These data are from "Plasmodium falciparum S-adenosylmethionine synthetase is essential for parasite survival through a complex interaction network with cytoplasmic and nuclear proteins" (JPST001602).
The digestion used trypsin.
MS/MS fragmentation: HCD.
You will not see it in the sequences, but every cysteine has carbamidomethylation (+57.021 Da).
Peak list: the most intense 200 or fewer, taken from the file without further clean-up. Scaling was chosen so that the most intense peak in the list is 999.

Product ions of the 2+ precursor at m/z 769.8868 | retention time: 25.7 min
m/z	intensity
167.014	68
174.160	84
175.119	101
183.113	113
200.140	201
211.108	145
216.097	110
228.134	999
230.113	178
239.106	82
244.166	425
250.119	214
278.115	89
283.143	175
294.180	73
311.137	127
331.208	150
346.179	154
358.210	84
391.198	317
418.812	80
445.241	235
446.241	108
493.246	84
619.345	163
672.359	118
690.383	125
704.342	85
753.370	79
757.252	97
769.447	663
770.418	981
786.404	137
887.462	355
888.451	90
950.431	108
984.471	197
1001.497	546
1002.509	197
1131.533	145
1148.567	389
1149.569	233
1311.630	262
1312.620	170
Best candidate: INYFNTNNISNPK [99%]
Modifications: none | Calculated mass: 1537.7525 Da | Intensity explained: 63% | Bonds covered: 9 of 12
Fragment assignments: 200.140: a2 | 211.108: b2-NH3 | 216.097: int. NT | 228.134: b2 | 244.166: y2 | 250.119: int. NY-CO | 278.115: int. NY | 283.143: int. YF-CO | 311.137: int. YF | 358.210: y3 | 391.198: b3 | 445.241: y4 | 446.241: y4 iso1 | 672.359: y6 | 704.342: y12-H2O(2+) | 753.370: b6 | 786.404: y7 | 887.462: y8 | 984.471: y9-NH3 | 1001.497: y9 | 1002.509: y9 iso1 | 1131.533: y10-NH3 | 1148.567: y10 | 1149.569: y10 iso1 | 1311.630: y11